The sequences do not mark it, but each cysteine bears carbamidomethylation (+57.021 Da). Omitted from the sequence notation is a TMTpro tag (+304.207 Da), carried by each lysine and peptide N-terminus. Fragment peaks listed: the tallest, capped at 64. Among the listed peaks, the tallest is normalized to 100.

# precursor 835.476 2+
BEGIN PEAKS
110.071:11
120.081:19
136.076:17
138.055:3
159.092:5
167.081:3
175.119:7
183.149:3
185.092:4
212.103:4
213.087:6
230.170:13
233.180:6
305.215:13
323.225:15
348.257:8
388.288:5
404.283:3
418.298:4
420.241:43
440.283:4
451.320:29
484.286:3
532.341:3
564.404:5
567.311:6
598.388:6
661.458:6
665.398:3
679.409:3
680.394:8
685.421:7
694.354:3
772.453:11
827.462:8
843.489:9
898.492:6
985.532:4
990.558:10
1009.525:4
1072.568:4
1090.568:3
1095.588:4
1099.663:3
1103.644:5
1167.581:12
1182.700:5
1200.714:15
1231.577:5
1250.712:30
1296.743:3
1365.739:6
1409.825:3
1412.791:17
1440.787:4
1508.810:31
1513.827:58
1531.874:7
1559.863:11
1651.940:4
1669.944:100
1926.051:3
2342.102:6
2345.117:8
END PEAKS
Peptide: N(+0.98)FLFASSFK
Estimated confidence: high
Mods: deamidation on N1; Formula: C68[13C]14H122N12[15N]4O20; Calculated mass: 1668.9372 Da; Backbone bonds with an ion: 8 of 8; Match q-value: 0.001; Source protein: Leucine-rich glioma-inactivated protein 1 (Lgi1, Q8K4Y5); Protein positions: 534-542; Taxon: Rattus norvegicus
Peak labels: immonium F at 120.081; intact tag at 305.215; b_1+ at 420.241; y_1+ at 451.320; b_2+ at 567.311; y_2+ at 598.388; b_3+ at 680.394; y_3+ at 685.421; y_4+ at 772.453; b_4+ at 827.462; y_5+ at 843.489; b_5+ at 898.492; b_6+ at 985.532; y_6+ at 990.558; b_7+ at 1072.568; y_7+ at 1103.644; y_8+ at 1250.712; prec+ at 1669.944

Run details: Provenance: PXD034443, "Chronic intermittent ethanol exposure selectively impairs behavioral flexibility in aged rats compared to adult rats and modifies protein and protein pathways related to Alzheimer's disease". Source organism: Rattus norvegicus. The sample: material: hippocampus; time: young adult (8 weeks old at start); tmt mix: ethanol gavage and water gavage rats; fraction: 17. Digested with trypsin. Mass spectrometer: Q Exactive HF.